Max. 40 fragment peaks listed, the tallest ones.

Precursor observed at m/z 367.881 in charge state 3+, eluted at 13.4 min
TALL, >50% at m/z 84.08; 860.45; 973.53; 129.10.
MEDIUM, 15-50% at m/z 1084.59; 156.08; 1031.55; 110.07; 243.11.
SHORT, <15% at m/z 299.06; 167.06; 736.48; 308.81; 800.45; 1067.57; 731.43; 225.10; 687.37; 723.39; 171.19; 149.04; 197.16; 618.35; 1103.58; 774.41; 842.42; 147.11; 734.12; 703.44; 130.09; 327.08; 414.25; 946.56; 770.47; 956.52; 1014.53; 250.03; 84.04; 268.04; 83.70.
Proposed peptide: KLHRQPVSH
P(correct): 99%
Competing matches: none
Mods: none
Calculated mass: 1100.6203 Da
Intensity explained: 50%
Backbone bonds with an ion: 5 of 8
Protein match: Protein mono-ADP-ribosyltransferase PARP9 (PARP9, Q8IXQ6)
Protein positions: 693-701
Measured neutral mass: 1100.621 Da
Residues the ladder does not order: R4-V7
Peak annotations: y1 156.08, y2 243.11, y6 723.39, y7 860.45, y8 973.53, b8 946.56, y2-H2O 225.10, imm Q-NH3 84.04, imm K-NH3 84.08, imm H 110.07

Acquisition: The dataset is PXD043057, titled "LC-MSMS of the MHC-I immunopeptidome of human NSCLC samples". The sample is from Homo sapiens. Sample conditions: material: lung tumor tissue; clinical group: non-small cell lung carcinoma; extract: MHC class I immunoprecipitation (W6/32), eluted peptides. Which protease was used? None; the peptides were measured undigested. The measurements were made on orbitrap.